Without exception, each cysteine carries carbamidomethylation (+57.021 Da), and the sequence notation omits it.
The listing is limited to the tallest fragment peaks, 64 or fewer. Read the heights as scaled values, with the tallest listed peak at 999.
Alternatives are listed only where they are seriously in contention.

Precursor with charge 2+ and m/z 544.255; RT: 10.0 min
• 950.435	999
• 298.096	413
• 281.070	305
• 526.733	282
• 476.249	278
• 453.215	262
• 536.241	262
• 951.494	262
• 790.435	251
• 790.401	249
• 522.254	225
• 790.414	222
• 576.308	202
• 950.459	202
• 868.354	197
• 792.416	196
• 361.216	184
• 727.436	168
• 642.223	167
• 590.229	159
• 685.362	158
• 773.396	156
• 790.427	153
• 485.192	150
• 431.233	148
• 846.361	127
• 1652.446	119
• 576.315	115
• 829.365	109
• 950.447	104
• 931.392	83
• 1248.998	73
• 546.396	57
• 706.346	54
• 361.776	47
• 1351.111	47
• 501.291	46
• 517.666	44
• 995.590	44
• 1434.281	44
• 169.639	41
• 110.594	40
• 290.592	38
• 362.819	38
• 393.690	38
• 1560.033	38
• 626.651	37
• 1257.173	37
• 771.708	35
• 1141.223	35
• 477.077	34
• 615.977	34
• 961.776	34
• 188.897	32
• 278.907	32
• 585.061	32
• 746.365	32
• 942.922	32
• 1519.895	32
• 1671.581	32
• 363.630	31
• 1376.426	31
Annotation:
m/z 361.216: y3+
m/z 476.249: y4+
m/z 790.401: y7+
m/z 950.435: y8+
m/z 298.096: b2+
m/z 685.362: y6-H2O+
First choice: HCSQVDSVR 95%
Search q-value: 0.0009
Precursor neutral mass: 1086.495 Da

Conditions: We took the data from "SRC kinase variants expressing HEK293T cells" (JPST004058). Sample from Homo sapiens. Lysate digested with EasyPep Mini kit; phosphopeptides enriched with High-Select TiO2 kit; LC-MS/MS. Recorded for this sample: strain: HEK293T; material: cell lysate; extract: TiO2 phosphopeptide enrichment. The protein sample was treated with trypsin for digestion.